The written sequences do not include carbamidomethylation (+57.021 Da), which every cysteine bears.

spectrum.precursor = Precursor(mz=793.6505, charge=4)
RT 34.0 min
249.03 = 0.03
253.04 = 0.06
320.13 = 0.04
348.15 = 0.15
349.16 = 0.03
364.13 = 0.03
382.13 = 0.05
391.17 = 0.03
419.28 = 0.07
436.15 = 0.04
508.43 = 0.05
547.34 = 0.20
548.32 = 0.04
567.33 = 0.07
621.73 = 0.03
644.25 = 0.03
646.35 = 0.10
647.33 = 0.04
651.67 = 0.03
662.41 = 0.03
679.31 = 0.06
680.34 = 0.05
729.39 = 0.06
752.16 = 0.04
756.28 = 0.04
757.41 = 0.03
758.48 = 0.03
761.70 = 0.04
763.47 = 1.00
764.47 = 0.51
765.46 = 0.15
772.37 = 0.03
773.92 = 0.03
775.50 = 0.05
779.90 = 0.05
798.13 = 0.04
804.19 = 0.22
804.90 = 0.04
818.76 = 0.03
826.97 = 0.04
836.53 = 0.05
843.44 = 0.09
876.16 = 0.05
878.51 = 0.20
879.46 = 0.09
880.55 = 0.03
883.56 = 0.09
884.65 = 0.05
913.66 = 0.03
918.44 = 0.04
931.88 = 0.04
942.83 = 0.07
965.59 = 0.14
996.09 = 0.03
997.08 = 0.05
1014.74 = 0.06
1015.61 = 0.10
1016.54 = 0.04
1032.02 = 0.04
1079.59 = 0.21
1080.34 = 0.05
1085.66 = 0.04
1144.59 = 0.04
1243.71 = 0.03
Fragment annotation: y5 (567.33) | y7 +PV (763.47) | y8 +D (878.51) | y9 +H (1015.61) | y10 +E (1144.59) | y11 +V (1243.71) | b3 +[Gln->pyro-Glu]-QVH (348.15) | b4 +A (419.28) | b5 +Q (547.34) | b6 +V (646.35) | b10 (1085.66) | b15++ (826.97) | b16++ +I (883.56) | b18++ +YV (1014.74) | b21+++ +EHD (804.19) | a3 (320.13) | b5 isotope (548.32) | b6 isotope (647.33) | y7 isotope (764.47) | y8 isotope (879.46) | y9 isotope (1016.54)
Possible identities:
* [Gln->pyro-Glu]-QVHAQVSSHQRPNTVIYVEHDPVYTAGR (very high, 99%)
Theoretical neutral mass: 3170.5646 Da | Precursor error: +2.6 ppm | Cleavages seen: 13 of 27 | Protein match: Octanoyltransferase (lipB, A0A9X5LSR0) | Neutral mass: 3170.573 Da

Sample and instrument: Origin (species): Cutibacterium granulosum DSM 20700. The digest was prepared with trypsin. Instrument = Orbitrap Fusion Lumos; fragmentation = CID. The fragment scans are low resolution (about ±0.5 m/z).